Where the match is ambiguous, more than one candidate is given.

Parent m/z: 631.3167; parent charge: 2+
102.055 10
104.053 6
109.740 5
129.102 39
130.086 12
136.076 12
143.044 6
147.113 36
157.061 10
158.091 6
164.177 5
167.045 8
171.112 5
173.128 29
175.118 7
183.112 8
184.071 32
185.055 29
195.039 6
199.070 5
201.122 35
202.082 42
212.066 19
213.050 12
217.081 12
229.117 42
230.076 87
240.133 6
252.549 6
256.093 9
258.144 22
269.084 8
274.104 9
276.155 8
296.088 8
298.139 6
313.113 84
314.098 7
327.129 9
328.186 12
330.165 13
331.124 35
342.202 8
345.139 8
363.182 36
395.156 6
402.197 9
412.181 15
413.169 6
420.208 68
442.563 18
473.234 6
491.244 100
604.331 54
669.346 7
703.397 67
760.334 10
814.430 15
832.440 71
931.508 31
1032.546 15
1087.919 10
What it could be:
1) NDTVEVIAGSEK (prob. 99%)
Mass error: -0.7 ppm
Matched intensity: 80%
Backbone bonds with an ion: 9 of 11
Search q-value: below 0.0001
Source protein: Large ribosomal subunit protein uL24 (rplX, A0AA87TFV0)
Location: 10-21
Precursor neutral mass: 1260.619 Da
Stretches of unproven order: N1-D2, G9-S10
Explained peaks:
102.055: Imm-E
129.102: y1-18
130.086: y1-17
147.113: y1
173.128: internal TV-28
183.112: internal TV-18
199.070: internal DT-18
201.122: internal TV
202.082: a2
212.066: b2-18
213.050: b2-17
217.081: internal DT
229.117: internal VE
230.076: b2
256.093: internal GSE-18
258.144: y2-18
274.104: internal GSE
276.155: y2
313.113: b3-18
314.098: b3-17
328.186: internal VEV
330.165: internal TVE
331.124: b3
342.202: internal EVI
345.139: internal AGSE
402.197: y4-18
412.181: b4-18
413.169: b4-17
420.208: y4
473.234: y5-18
491.244: y5
604.331: y6
703.397: y7
814.430: y8-18
832.440: y8
931.508: y9
1032.546: y10

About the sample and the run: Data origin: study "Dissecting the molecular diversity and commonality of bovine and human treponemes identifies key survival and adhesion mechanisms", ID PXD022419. The sample: material: cell pellet. The protease used was trypsin. Mass spectrometer used: Q Exactive.